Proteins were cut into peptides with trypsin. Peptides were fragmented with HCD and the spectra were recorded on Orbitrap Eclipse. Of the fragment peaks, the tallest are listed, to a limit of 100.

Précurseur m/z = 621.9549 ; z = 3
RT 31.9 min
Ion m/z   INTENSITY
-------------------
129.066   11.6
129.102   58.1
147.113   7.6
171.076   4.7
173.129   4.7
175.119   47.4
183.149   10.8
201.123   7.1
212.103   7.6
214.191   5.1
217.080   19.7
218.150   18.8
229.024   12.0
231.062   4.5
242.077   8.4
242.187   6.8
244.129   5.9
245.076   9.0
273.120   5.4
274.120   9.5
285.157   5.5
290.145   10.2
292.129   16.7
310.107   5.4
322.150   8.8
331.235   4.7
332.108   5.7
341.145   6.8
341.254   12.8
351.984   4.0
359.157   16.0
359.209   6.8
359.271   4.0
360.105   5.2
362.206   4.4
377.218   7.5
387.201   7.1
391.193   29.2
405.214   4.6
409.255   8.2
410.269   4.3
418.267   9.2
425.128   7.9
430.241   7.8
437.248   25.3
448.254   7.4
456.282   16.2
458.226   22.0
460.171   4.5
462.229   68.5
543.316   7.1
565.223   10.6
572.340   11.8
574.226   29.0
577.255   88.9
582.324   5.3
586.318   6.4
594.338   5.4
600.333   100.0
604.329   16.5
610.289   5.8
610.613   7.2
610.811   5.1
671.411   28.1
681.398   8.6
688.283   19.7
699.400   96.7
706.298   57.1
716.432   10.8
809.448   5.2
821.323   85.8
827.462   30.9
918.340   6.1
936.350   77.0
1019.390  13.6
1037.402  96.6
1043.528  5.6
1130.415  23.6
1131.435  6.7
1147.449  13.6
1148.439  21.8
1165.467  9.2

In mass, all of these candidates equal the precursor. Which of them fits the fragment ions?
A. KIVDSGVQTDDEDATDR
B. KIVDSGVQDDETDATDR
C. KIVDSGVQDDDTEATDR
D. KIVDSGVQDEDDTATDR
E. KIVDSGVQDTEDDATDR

Answer: A (KIVDSGVQTDDEDATDR).

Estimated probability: 99%
Labelled peaks: 175.119 (y1), 290.145 (y2), 391.193 (y3), 462.229 (y4), 577.255 (y5), 706.298 (y6), 821.323 (y7), 936.350 (y8), 1037.402 (y9), 1165.467 (y10), 242.187 (b2), 341.254 (b3), 456.282 (b4), 543.316 (b5), 600.333 (b6), 699.400 (b7), 827.462 (b8), 1043.528 (b10), 273.120 (y2-17), 688.283 (y6-18), 918.340 (y8-18), 460.171 (y8-17^2), 1019.390 (y9-18), 1147.449 (y10-18), 1148.439 (y10-17), 574.226 (y10-18^2), 582.324 (b6-18), 681.398 (b7-18), 809.448 (b8-18), 214.191 (a2), 572.340 (a6), 671.411 (a7), 217.080 (int. TD), 231.062 (int. DD), 244.129 (int. SGV), 245.076 (int. DE), 285.157 (int. GVQ), 332.108 (int. TDD), 359.157 (int. VDSG), 360.105 (int. DDE)